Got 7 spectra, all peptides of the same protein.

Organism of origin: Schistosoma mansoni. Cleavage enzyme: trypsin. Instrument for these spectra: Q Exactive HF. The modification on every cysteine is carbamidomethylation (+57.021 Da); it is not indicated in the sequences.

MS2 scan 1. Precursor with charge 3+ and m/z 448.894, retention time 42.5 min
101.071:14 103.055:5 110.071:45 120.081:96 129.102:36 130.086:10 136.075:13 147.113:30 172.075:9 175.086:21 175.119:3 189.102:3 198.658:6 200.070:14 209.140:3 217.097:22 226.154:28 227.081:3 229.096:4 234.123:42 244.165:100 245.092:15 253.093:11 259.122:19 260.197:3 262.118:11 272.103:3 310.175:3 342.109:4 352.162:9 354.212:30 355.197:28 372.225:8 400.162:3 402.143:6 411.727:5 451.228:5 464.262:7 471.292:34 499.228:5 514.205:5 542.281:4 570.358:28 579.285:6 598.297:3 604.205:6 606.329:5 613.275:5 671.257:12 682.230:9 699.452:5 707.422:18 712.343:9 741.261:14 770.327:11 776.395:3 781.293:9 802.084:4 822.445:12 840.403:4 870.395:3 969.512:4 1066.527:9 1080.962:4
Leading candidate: NFNFDHVVQPK (99%)
Peak assignments: y1 +K (147.113) | y2 +P (244.165) | y3 +Q (372.225) | y4 +V (471.292) | y5 +V (570.358) | y6 +H (707.422) | y6^2+ (354.212) | y7 +D (822.445) | y7^2+ (411.727) | y8 +F (969.512) | y9^2+ +N (542.281) | b2 +NF (262.118) | y1-H2O (129.102) | y1-NH3 (130.086) | y2-H2O (226.154) | y3-NH3 (355.197) | y9-NH3 (1066.527) | b2-NH3 (245.092) | a2 (234.123) | internal-DH (253.093) | internal-DHV (352.162) | internal-FDH (400.162) | internal-DHVV (451.228) | internal-HVVQ (464.262) | internal-FDHV (499.228) | internal-NFDH (514.205) | imm. Q (101.071) | imm. H (110.071) | imm. F (120.081)

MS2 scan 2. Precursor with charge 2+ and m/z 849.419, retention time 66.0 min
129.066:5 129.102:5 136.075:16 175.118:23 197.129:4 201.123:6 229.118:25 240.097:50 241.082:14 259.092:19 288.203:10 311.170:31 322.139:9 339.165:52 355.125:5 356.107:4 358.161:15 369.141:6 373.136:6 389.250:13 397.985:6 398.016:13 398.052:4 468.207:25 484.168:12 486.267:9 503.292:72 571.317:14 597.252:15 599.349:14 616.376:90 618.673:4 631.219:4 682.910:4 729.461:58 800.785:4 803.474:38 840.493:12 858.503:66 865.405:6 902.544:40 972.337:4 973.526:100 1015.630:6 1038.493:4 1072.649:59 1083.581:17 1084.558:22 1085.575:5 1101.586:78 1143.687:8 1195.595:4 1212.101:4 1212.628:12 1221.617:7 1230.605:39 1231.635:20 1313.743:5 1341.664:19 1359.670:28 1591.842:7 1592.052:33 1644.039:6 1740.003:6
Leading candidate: [-17.0265]-QQVEEQDEIINTLR (99%)
Peak assignments: y1 +R (175.118) | y2 +L (288.203) | y3 +T (389.250) | y4 +N (503.292) | y5 +I (616.376) | y6 +I (729.461) | y7 +E (858.503) | y8 +D (973.526) | y9 +Q (1101.586) | y11 +EE (1359.670) | b2 +[-17.0265]-QQ (240.097) | b3 +V (339.165) | b4 +E (468.207) | b5 +E (597.252) | y4-NH3 (486.267) | y5-NH3 (599.349) | y7-H2O (840.493) | y9-H2O (1083.581) | y9-NH3 (1084.558) | y10-H2O (1212.628) | y11-H2O (1341.664) | b3-NH3 (322.139) | a3 (311.170) | internal-VE-CO (201.123) | internal-VE (229.118) | internal-EE-H2O (241.082) | internal-EE (259.092) | internal-EQD-H2O (355.125) | internal-VEE (358.161) | internal-EQD (373.136)

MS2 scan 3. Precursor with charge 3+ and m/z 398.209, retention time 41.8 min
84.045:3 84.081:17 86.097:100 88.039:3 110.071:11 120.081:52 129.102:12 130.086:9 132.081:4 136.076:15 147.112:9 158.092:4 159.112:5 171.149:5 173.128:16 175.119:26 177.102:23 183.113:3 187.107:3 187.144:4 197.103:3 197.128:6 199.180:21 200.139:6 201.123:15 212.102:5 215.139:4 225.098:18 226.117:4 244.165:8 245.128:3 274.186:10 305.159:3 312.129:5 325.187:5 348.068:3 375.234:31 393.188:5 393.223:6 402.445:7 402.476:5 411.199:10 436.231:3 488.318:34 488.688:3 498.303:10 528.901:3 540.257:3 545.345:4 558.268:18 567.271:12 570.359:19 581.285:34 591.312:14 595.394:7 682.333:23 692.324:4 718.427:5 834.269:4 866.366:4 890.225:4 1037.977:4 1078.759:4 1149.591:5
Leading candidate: SHSVFM[+15.9949]ITVR (99%)
Peak assignments: y1 +R (175.119) | y2 +V (274.186) | y3 +T (375.234) | y4 +I (488.318) | b2 +SH (225.098) | b3 +S (312.129) | b4 +V (411.199) | b5 +F (558.268) | y1-NH3 (158.092) | y6-CH4SO (718.427) | b4-H2O (393.188) | b5-H2O (540.257) | a2 (197.103) | internal-SV-CO (159.112) | internal-TV-CO (173.128) | internal-TV-H2O (183.113) | internal-SV (187.107) | internal-IT-CO (187.144) | internal-IT-H2O (197.128) | internal-TV (201.123) | internal-IT (215.139) | imm. L/I (86.097) | imm. H (110.071) | imm. F (120.081)

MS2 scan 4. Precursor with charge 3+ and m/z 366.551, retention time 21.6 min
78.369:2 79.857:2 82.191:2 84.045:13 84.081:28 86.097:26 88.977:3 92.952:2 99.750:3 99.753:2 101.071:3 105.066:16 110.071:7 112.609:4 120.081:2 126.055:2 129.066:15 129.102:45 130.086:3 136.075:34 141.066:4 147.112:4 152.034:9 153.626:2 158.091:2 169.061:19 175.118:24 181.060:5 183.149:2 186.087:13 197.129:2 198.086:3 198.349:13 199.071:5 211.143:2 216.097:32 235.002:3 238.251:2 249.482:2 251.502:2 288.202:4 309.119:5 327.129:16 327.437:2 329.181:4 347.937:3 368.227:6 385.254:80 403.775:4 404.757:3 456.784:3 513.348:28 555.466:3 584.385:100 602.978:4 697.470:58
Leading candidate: GQSQIAKPIR (99%)
Peak assignments: y1 +R (175.118) | y2 +I (288.202) | y3 +P (385.254) | y4 +K (513.348) | y5 +A (584.385) | y6 +I (697.470) | y8^2+ +SQ (456.784) | b2 +GQ (186.087) | y3-NH3 (368.227) | y7-NH3^2+ (404.757) | b2-NH3 (169.061) | a2 (158.091) | internal-PI-CO (183.149) | internal-QS-H2O (198.086) | internal-PI (211.143) | internal-QS (216.097) | internal-SQI (329.181) | imm. Q-NH3 (84.045) | imm. K-NH3 (84.081) | imm. L/I (86.097) | imm. Q (101.071)

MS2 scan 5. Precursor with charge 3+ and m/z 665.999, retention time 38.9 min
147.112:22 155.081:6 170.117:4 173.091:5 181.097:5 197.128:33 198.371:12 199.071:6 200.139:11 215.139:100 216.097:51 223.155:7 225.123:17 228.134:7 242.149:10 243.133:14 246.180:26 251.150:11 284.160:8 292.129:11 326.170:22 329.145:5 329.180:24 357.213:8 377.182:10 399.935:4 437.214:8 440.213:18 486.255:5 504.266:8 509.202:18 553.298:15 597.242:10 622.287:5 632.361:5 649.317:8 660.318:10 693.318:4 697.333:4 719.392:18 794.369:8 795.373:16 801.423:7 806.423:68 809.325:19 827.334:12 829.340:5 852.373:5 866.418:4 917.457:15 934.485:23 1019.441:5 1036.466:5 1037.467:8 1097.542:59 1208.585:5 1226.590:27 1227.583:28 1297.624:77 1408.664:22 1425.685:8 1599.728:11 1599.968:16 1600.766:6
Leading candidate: EITNLQAEYQSSKEEVK (99%)
Peak assignments: y1 +K (147.112) | y2 +V (246.180) | y4 +EE (504.266) | y5 +K (632.361) | y6 +S (719.392) | y7 +S (806.423) | y8 +Q (934.485) | y9 +Y (1097.542) | y10 +E (1226.590) | y11 +A (1297.624) | y11^2+ (649.317) | y12 +Q (1425.685) | b2 +EI (243.133) | y3-H2O (357.213) | y4-H2O (486.255) | y8-NH3 (917.457) | y10-H2O (1208.585) | y12-NH3 (1408.664) | b2-H2O (225.123) | b3-H2O (326.170) | b4-H2O (440.213) | b5-H2O (553.298) | a2 (215.139) | precursor-NH3^3+ (660.318) | internal-NL-CO (200.139) | internal-TN (216.097) | internal-NL (228.134) | internal-LQ (242.149) | internal-YQ (292.129) | internal-QAE (329.145) | internal-ITN (329.180) | y10 isotope (1227.583)
Likely co-fragmented peptide: HLDACETMGNATAICSDK, 3+, precursor 665.29. Ions: b2 (251.150) | b4 (437.214) | y4 (509.202) | b5 (597.242) | y5 (622.287) | y6 (693.318) | y7 (794.369) | b7 (827.334) | y10 (1036.466)

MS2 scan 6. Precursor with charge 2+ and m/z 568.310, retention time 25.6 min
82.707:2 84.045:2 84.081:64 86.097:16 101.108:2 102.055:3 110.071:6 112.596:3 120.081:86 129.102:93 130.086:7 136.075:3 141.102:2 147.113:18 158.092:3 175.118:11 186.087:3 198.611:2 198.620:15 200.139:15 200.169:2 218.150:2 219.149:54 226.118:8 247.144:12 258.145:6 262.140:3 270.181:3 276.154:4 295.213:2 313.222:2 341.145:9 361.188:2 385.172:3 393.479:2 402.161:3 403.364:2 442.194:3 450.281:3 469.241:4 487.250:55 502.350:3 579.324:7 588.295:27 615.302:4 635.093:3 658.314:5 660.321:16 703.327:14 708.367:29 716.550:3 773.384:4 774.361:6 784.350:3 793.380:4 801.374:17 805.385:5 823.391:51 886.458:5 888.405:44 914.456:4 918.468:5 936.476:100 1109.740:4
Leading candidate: AKLDEEFKR (99%)
Peak assignments: y1 +R (175.118) | y3 +FK (450.281) | y4 +E (579.324) | y5 +E (708.367) | y6 +D (823.391) | y7 +L (936.476) | b2 +AK (200.139) | b3 +L (313.222) | y1-NH3 (158.092) | y6-H2O (805.385) | y7-H2O (918.468) | b3-H2O (295.213) | imm. E-H2O (84.045) | imm. K-NH3 (84.081) | imm. L/I (86.097) | imm. K (101.108) | imm. E (102.055) | imm. F (120.081)
Likely co-fragmented peptide: FVNADTPQDK, 2+, precursor 567.77. Ions: y1 (147.113) | b2 (247.144) | y2 (262.140) | b3 (361.188) | y4 (487.250) | y5 (588.295) | y6 (703.327) | y7 (774.361) | y8 (888.405)

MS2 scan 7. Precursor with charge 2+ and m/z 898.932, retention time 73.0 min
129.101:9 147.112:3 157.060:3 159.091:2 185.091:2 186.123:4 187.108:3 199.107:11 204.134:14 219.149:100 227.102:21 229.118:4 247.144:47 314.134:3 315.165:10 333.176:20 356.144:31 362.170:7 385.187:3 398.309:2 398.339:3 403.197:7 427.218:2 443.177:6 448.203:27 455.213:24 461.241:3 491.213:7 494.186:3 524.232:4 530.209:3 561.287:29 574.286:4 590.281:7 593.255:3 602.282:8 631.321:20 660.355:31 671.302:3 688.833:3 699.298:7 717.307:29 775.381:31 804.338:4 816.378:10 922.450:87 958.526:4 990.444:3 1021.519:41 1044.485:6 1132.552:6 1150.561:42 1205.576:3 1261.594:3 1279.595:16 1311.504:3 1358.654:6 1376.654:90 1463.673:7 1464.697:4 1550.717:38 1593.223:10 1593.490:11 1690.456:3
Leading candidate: FVSSPEEVFDVIDEGK (99%)
Peak assignments: y1 +K (147.112) | y2 +G (204.134) | y3 +E (333.176) | y4 +D (448.203) | y5 +I (561.287) | y6 +V (660.355) | y7 +D (775.381) | y8 +F (922.450) | y9 +V (1021.519) | y10 +E (1150.561) | y11 +E (1279.595) | y12 +P (1376.654) | y12^2+ (688.833) | y14 +SS (1550.717) | b2 +FV (247.144) | b13 (1464.697) | y1-H2O (129.101) | y2-H2O (186.123) | y2-NH3 (187.108) | y3-H2O (315.165) | y10-H2O (1132.552) | y11-H2O (1261.594) | y12-H2O (1358.654) | b4-H2O (403.197) | a2 (219.149) | internal-SP (185.091) | internal-PE-CO (199.107) | internal-PE (227.102) | internal-EV (229.118) | internal-SPE (314.134) | internal-PEE (356.144) | internal-VFD (362.170) | internal-SPEE (443.177) | internal-PEEV (455.213) | internal-VFDV (461.241) | internal-EVFD (491.213) | internal-PEEVF (602.282) | internal-PEEVFD (717.307)

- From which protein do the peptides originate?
  Kinesin heavy chain (A0A3Q0KBF8).

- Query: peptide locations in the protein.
  NFNFDHVVQPK (43-53), FVSSPEEVFDVIDEGK (170-185), SHSVFMITVR (202-211), QQVEEQDEIINTLR (479-492), EITNLQAEYQSSKEEVK (501-517), AKLDEEFKR (728-736), GQSQIAKPIR (997-1006).

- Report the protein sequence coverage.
  Coverage = 87/1040 residues = 8%.